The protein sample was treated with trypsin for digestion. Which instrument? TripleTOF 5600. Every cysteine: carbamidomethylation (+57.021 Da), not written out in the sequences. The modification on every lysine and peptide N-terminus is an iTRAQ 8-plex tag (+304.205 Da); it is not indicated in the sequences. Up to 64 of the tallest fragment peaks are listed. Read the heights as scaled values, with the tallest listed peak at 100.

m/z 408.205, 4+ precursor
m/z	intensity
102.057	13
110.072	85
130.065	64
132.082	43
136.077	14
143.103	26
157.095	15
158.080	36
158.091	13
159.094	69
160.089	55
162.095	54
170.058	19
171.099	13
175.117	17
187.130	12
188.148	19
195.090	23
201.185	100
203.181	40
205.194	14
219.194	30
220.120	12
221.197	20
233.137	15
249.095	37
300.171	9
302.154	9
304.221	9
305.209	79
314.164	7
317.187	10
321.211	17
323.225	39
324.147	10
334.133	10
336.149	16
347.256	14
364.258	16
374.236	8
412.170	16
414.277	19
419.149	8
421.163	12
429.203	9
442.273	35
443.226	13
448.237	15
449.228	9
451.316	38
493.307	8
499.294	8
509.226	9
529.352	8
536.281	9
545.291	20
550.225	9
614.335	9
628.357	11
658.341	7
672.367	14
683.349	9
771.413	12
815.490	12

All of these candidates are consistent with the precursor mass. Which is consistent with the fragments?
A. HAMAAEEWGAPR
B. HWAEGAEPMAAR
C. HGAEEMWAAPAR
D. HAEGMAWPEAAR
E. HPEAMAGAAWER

B

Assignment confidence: firm
Marked peaks:
- y1, 175.117
- y3, 317.187
- y4, 448.237
- y5, 545.291
- b1, 442.273
- b2, 628.357
- b5++, 443.226
- y1-NH3, 158.091
- y3-NH3, 300.171
- a1, 414.277
- imm H, 110.072
- imm W, 159.094